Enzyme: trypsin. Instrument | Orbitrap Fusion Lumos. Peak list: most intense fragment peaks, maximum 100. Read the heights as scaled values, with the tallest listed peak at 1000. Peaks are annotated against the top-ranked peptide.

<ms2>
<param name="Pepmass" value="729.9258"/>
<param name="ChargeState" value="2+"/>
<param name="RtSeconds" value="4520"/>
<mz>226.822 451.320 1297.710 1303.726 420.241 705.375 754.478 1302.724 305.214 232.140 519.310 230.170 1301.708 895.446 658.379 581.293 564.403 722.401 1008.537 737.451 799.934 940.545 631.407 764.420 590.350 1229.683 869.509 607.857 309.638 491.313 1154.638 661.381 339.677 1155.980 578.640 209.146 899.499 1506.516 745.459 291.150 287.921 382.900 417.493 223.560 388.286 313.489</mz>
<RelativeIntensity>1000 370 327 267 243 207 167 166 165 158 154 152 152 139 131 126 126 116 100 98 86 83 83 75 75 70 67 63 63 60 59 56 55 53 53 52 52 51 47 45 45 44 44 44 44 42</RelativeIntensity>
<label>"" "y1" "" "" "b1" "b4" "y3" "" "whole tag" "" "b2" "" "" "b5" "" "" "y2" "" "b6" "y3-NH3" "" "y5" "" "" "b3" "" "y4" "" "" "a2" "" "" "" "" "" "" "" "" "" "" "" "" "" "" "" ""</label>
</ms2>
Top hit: [TMTpro]-DVADW[Trp->Kynurenin]LK[TMTpro] (0.90)
Precursor error: -0.3 ppm; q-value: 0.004; Measured neutral mass: 1457.837 Da; Stretches of unproven order: none